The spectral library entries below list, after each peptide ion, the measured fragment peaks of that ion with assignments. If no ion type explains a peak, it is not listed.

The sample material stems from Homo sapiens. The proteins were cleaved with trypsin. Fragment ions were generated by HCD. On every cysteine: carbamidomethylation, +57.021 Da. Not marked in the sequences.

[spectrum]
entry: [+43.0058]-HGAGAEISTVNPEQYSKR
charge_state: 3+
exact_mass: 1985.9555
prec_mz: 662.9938
|| mz || Rel. Int. || assignment ||
|| 1308.655 || 0.11 || y(11) ||
|| 1221.627 || 0.04 || y(10) ||
|| 1120.577 || 0.11 || y(9) ||
|| 1103.560 || 0.05 || y(9)-NH3 ||
|| 1021.503 || 0.47 || y(8) ||
|| 1004.481 || 0.21 || y(8)-NH3 ||
|| 907.462 || 1.00 || y(7) ||
|| 890.437 || 0.09 || y(7)-NH3 ||
|| 849.394 || 0.13 || b(9)-H2O ||
|| 810.408 || 0.14 || y(6) ||
|| 748.339 || 0.05 || b(8)-H2O ||
|| 681.371 || 0.31 || y(5) ||
|| 679.319 || 0.12 || b(7) ||
|| 566.230 || 0.48 || b(6) ||
|| 553.311 || 0.14 || y(4) ||
|| 454.236 || 0.33 || y(7)++ ||
|| 437.190 || 0.12 || b(5) ||
|| 390.249 || 0.04 || y(3) ||
|| 374.673 || 0.10 || b(8)-H2O++ ||
|| 366.154 || 0.05 || b(4) ||
|| 355.162 || 0.09 || internal-PEQ ||
|| 340.161 || 0.05 || b(7)++ ||
|| 238.093 || 0.10 || b(2) ||
|| 227.103 || 0.15 || internal-PE ||
|| 214.118 || 0.05 || internal-VN ||
|| 212.103 || 0.05 || internal-NP ||
|| 201.123 || 0.05 || internal-IS ||
|| 199.107 || 0.15 || internal-PE-CO ||
|| 183.112 || 0.08 || internal-IS-H2O ||
|| 181.072 || 0.12 || b(1) ||
|| 175.119 || 0.41 || y(1) ||
|| 173.128 || 0.08 || internal-IS-CO ||
|| 153.077 || 0.14 || a(1) ||
Estimated probability: 0.99

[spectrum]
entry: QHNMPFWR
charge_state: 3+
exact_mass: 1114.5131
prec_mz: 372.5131
|| mz || Rel. Int. || assignment ||
|| 605.321 || 1.00 || y(4) ||
|| 588.289 || 0.06 || y(4)-NH3 ||
|| 511.210 || 0.17 || b(4) ||
|| 508.269 || 0.64 || y(3) ||
|| 494.183 || 0.13 || b(4)-NH3 ||
|| 493.199 || 0.10 || b(4)-H2O ||
|| 491.241 || 0.06 || y(3)-NH3 ||
|| 380.169 || 0.76 || b(3) ||
|| 363.142 || 0.53 || b(3)-NH3 ||
|| 362.158 || 0.22 || b(3)-H2O ||
|| 361.200 || 0.57 || y(2) ||
|| 344.173 || 0.12 || y(2)-NH3 ||
|| 334.158 || 0.04 || internal-FW ||
|| 306.161 || 0.04 || internal-FW-CO ||
|| 303.164 || 0.13 || y(4)++ ||
|| 266.125 || 0.43 || b(2) ||
|| 249.099 || 0.35 || b(2)-NH3 ||
|| 248.115 || 0.16 || b(2)-H2O ||
|| 245.130 || 0.06 || internal-PF ||
|| 217.135 || 0.14 || internal-PF-CO ||
|| 175.120 || 0.35 || y(1) ||
|| 159.093 || 0.13 || W immonium ||
|| 158.093 || 0.05 || y(1)-NH3 ||
|| 120.081 || 0.34 || F immonium ||
|| 110.072 || 0.07 || H immonium ||
|| 104.054 || 0.48 || M immonium ||
Estimated probability: 0.99

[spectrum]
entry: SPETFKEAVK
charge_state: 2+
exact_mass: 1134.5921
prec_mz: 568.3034
|| mz || Rel. Int. || assignment ||
|| 989.490 || 0.28 || b(9) ||
|| 971.485 || 0.04 || b(9)-H2O ||
|| 951.514 || 0.61 || y(8) ||
|| 933.501 || 0.16 || y(8)-H2O ||
|| 890.432 || 0.21 || b(8) ||
|| 822.475 || 0.70 || y(7) ||
|| 819.392 || 0.13 || b(7) ||
|| 801.378 || 0.04 || b(7)-H2O ||
|| 721.424 || 0.37 || y(6) ||
|| 574.357 || 0.20 || y(5) ||
|| 559.299 || 0.36 || p-H2O++ ||
|| 524.788 || 1.00 || y(9)++ ||
|| 516.279 || 0.11 || y(9)-NH3++ ||
|| 515.783 || 0.19 || y(9)-H2O++ ||
|| 476.258 || 0.16 || y(8)++ ||
|| 467.258 || 0.20 || y(8)-H2O++ ||
|| 446.263 || 0.15 || y(4) ||
|| 445.716 || 0.03 || b(8)++ ||
|| 428.251 || 0.15 || y(4)-H2O ||
|| 415.183 || 0.15 || b(4) ||
|| 411.740 || 0.05 || y(7)++ ||
|| 397.172 || 0.09 || b(4)-H2O ||
|| 328.150 || 0.04 || internal-PET ||
|| 317.219 || 0.16 || y(3) ||
|| 314.135 || 0.27 || b(3) ||
|| 296.124 || 0.17 || b(3)-H2O ||
|| 258.143 || 0.03 || internal-KE ||
|| 246.183 || 0.17 || y(2) ||
|| 240.134 || 0.04 || internal-KE-H2O ||
|| 231.096 || 0.03 || internal-ET ||
|| 227.103 || 0.22 || internal-PE ||
|| 199.108 || 0.09 || internal-PE-CO ||
|| 185.092 || 0.55 || b(2) ||
|| 157.097 || 0.55 || a(2) ||
|| 147.113 || 0.54 || y(1) ||
|| 130.086 || 0.37 || y(1)-NH3 ||
|| 129.102 || 0.43 || y(1)-H2O ||
|| 120.081 || 0.03 || F immonium ||
Estimated probability: 0.99

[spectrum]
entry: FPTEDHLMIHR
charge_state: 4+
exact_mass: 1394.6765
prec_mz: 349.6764
|| mz || Rel. Int. || assignment ||
|| 806.446 || 0.02 || y(6) ||
|| 727.308 || 0.02 || b(6) ||
|| 693.320 || 0.02 || internal-PTEDHL ||
|| 669.387 || 0.11 || y(5) ||
|| 580.237 || 0.12 || internal-PTEDH ||
|| 576.285 || 0.15 || y(9)++ ||
|| 567.280 || 0.02 || y(9)-H2O++ ||
|| 556.303 || 0.26 || y(4) ||
|| 525.762 || 0.02 || y(8)++ ||
|| 516.756 || 0.02 || y(8)-H2O++ ||
|| 461.238 || 0.03 || y(7)++ ||
|| 443.177 || 0.03 || internal-PTED ||
|| 425.262 || 0.14 || y(3) ||
|| 403.727 || 0.03 || y(6)++ ||
|| 312.178 || 0.08 || y(2) ||
|| 253.093 || 0.03 || internal-DH ||
|| 231.098 || 0.02 || internal-TE ||
|| 203.103 || 0.02 || internal-TE-CO ||
|| 199.108 || 0.02 || internal-PT ||
|| 175.119 || 0.11 || y(1) ||
|| 171.113 || 0.03 || internal-PT-CO ||
|| 120.081 || 1.00 || F immonium ||
|| 110.072 || 0.12 || H immonium ||
|| 104.053 || 0.01 || M immonium ||
Estimated probability: 0.99